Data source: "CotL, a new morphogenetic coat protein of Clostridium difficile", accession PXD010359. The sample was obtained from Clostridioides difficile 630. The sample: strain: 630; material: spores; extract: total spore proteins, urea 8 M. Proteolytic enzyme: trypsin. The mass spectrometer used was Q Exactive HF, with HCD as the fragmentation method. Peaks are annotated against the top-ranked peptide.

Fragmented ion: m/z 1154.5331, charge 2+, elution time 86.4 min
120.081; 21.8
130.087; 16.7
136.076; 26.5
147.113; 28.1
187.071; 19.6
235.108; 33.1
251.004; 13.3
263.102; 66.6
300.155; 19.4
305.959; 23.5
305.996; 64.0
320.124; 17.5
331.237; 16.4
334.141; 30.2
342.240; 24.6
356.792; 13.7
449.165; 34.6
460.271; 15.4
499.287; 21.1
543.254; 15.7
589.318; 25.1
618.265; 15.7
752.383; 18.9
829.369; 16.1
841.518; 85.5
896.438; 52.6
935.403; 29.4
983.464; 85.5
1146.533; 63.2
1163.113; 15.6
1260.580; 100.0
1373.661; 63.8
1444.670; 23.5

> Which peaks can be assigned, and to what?
y11 (1260.580); y9 (983.464); b2 (263.102); y12 (1373.661); y10 (1146.533); y8 (896.438); b4 (449.165); a2 (235.108); int(FGE) (334.141); b9 (935.403); y1 (147.113); imm(Y) (136.076); y5 (589.318); y13 (1444.670); imm(F) (120.081); int(GE) (187.071); int(GEL) (300.155); y6 (752.383); b3 (320.124); y1-NH3 (130.087); y3 (331.237); y4 (460.271)

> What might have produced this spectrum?
DFGELTSNALNYSGSYEEALK
Conf.: 0.99

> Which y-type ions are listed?
y1, y3, y4, y5, y6, y8, y9, y10, y11, y12 and y13.